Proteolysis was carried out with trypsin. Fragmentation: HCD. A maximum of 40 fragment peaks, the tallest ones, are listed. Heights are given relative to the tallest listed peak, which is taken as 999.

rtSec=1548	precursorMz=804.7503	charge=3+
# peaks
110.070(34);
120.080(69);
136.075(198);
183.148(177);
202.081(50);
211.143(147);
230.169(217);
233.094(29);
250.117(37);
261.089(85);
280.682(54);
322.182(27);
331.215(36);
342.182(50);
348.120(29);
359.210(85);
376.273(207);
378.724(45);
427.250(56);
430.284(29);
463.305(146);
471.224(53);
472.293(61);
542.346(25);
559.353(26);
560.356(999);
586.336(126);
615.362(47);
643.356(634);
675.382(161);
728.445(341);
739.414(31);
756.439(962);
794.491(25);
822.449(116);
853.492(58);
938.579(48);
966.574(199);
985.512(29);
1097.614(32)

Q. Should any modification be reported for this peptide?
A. Yes, record a TMT 6/10/11-plex tag on the N-terminus and a TMT 6/10/11-plex tag on K17.

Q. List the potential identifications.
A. [TMT6plex]-ELNGLPIMESNYFDPSK[TMT6plex]
Estimated confidence: 0.99

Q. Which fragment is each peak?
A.
y(1) +K[TMT6plex]	376.273
y(2) +S	463.305
y(3) +P	560.356
y(3)++	280.682
y(4) +D	675.382
y(5) +F	822.449
y(6) +Y	985.512
b(1) +[TMT6plex]-E	359.210
b(2) +L	472.293
b(3) +N	586.336
b(4) +G	643.356
b(5) +L	756.439
b(6) +P	853.492
b(7) +I	966.574
b(8) +M	1097.614
y(3)-H2O	542.346
b(5)-NH3	739.414
a(1)	331.215
a(4)	615.362
a(5)	728.445
a(7)	938.579
internal LP-CO	183.148
internal SN	202.081
internal LP	211.143
internal ME-CO	233.094
internal ME	261.089
internal PIM	342.182
internal MES	348.120
internal PIME	471.224
imm. F	120.080
imm. Y	136.075
intact tag	230.169

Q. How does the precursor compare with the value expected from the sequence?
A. The calculated m/z comes out at 804.7556, for an error of -6.5 ppm.

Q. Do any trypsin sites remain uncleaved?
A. It has none.

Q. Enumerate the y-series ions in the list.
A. y1, y2, y3, y4, y5 and y6.